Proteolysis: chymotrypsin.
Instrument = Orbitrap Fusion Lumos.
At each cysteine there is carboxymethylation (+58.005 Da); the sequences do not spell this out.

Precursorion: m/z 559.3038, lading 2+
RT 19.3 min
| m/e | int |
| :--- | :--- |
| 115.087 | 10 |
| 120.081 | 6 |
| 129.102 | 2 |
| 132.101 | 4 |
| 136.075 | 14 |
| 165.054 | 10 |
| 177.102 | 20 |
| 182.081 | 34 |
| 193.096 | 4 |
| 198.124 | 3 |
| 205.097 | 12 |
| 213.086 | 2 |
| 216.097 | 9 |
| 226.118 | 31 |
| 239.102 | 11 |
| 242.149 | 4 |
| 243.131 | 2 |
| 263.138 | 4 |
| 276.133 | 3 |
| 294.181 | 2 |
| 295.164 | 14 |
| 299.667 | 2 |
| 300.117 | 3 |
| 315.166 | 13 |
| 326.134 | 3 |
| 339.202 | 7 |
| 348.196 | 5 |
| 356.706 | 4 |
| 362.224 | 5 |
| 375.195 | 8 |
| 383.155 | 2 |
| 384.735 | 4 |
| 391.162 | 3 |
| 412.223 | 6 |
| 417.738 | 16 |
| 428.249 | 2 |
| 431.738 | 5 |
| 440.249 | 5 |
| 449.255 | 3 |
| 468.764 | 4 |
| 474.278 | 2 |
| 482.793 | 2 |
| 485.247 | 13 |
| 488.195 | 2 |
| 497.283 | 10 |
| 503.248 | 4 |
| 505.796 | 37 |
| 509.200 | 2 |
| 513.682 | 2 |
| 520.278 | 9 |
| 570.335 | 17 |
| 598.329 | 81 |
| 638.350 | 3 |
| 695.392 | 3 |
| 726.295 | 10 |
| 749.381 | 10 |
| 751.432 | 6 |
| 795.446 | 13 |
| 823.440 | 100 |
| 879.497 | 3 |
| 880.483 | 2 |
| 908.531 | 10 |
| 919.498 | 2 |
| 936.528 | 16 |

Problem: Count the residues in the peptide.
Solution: Length: 9 residues.

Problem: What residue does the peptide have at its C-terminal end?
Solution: Residue: tyrosine (Y).

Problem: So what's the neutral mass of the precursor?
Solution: By the relation M = (m/z − 1.00728) × 2, M is 1116.593 Da.

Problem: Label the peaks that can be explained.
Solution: 136.08 = imm Y, 182.08 = y1, 198.12 = internal PQ-CO, 226.12 = internal PQ, 242.15 = internal QL, 243.13 = b4++, 295.16 = y2, 299.67 = b5++, 339.20 = internal QLP, 348.20 = b6++, 412.22 = b7++, 468.76 = b8++, 485.25 = b4, 503.25 = y4-NH3, 520.28 = y4, 570.34 = a5, 598.33 = b5, 695.39 = b6, 795.45 = a7, 823.44 = b7, 908.53 = a8, 919.50 = b8-NH3, 936.53 = b8

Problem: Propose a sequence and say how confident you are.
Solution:
1. RAEQLPQIY, probability 99%

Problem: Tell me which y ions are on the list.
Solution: y1, y2 and y4.